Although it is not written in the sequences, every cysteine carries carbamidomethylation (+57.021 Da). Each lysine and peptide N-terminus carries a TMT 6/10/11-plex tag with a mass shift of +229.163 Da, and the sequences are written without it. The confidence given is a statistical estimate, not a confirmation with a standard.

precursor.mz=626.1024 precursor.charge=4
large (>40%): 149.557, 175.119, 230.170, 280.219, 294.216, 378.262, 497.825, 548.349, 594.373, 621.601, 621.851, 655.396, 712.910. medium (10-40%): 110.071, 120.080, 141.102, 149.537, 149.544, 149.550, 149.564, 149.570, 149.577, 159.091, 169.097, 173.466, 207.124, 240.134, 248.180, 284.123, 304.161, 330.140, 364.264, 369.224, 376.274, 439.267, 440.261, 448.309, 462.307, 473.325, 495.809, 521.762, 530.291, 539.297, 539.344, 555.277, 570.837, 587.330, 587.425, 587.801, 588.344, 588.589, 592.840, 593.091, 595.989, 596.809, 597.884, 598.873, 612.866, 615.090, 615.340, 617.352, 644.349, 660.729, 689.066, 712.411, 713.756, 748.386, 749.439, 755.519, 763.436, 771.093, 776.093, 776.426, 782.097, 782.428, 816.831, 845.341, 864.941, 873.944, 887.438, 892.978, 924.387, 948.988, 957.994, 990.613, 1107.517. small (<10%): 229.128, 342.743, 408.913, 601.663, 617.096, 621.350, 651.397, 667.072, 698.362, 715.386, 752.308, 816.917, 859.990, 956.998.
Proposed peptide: KPAPAATVDDTPKW(+31.99)ER
Confidence: 0.85
Next best: other - 0.15
PTMs: dioxidation on W14
Elemental formula: C103[13C]12H184N25[15N]3O33
Share of listed intensity explained: 50%
Cleavages seen: 13 of 15
Measured neutral mass: 2500.380 Da
Marked peaks:
ion	m/z
y1	175.119
y2	304.161
y6^2	539.297
y7^2	596.809
y13^2	873.944
y15^2	957.994
b1	587.425
b1^2	294.216
b2^2	342.743
b3	755.519
b3^2	378.262
b5^2	462.307
b6^2	497.825
b7^2	548.349
b8^2	597.884
b9^2	655.396
b10^2	712.910
b11^2	763.436
b13^3	660.729
b15^3	776.426
y6-H2O^2	530.291
y7-H2O^2	587.801
y13-H2O^2	864.941
y15-H2O^2	948.988
b7-H2O^2	539.344
precursor-H2O^4	621.601
precursor-NH3^4	621.851
internal-PA-CO	141.102
internal-PA	169.097
internal-APA	240.134
internal-PAATVD	555.277
imm. W	159.091
whole tag	230.170

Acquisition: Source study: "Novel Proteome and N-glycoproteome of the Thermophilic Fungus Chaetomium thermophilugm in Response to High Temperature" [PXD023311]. The sample was prepared from Thermochaetoides thermophila. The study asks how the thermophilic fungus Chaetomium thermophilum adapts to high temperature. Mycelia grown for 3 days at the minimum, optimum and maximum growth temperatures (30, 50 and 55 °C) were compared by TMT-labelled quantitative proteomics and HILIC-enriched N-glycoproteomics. Sample details: strain: CGMCC 3.17990; material: mycelium; medium: CCM medium; time: 3 days growth; temperature: 30, 50 and 55 °C mixed in one TMT set; fraction: 6. Digestion: trypsin. Measured on Q Exactive Plus (HCD).